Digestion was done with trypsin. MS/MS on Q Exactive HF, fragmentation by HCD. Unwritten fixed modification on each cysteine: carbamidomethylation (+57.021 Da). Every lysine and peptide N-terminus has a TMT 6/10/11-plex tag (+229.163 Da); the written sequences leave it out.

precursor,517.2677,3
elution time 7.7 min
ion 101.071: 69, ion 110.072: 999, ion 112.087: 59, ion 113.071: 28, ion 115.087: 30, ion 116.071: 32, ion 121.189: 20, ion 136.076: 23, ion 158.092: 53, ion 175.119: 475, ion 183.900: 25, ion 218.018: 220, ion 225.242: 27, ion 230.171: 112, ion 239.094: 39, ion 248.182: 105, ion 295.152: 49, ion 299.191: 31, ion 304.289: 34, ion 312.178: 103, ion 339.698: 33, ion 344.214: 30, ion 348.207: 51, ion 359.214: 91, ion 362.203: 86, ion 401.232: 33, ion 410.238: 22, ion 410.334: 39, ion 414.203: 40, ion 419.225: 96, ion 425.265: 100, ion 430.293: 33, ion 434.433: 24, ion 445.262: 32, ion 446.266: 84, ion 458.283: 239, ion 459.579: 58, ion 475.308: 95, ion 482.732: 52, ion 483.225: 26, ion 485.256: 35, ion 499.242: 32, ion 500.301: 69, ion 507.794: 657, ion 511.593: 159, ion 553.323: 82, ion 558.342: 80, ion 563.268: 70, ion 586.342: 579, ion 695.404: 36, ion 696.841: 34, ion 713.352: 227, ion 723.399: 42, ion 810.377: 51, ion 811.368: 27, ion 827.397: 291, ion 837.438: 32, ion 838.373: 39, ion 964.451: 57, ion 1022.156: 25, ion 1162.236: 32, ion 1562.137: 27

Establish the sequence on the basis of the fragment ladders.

From precursor m/z 517.2677 and charge 3+, the neutral mass comes to 1548.781 Da.

With water plus a proton (19.018) as the starting point, the y ladder from the C-terminus reads:
y1 175.119: +156.101 = R
y2 312.178: +137.059 = H
y3 425.265: +113.087 = L/I
y4 553.323: +128.058 = Q
y5 713.352: +160.029 = C(+57.02)
y6 827.397: +114.045 = N
y7 964.451: +137.054 = H
The whole peptide (MH+) lies 585.34 above the last y ion, matching a gap of unknown composition

b series, reading in from the N-terminus, initial value a proton (1.007):
b1 359.214: +358.207 = E with the terminal +229.16
b2 458.283: +99.069 = V
b3 586.342: +128.059 = Q
b4 723.399: +137.057 = H
b5 837.438: +114.039 = N

Matched to EVQHNCQLHR, 1548.778 Da calc. The ladders do not distinguish L from I.

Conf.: 99%
Fragment ions: 175.12 = y1, 312.18 = y2, 425.27 = y3, 553.32 = y4, 713.35 = y5, 827.40 = y6, 414.20 = y6^2, 964.45 = y7, 482.73 = y7^2, 359.21 = b1, 458.28 = b2, 586.34 = b3, 723.40 = b4, 362.20 = b4^2, 837.44 = b5, 419.23 = b5^2, 499.24 = b6^2, 563.27 = b7^2, 158.09 = y1-17, 295.15 = y2-17, 810.38 = y6-17, 558.34 = a3, 695.40 = a4, 511.59 = prec-17^3, 101.07 = immonium Q, 110.07 = immonium H, 112.09 = immonium R-17, 230.17 = tag ion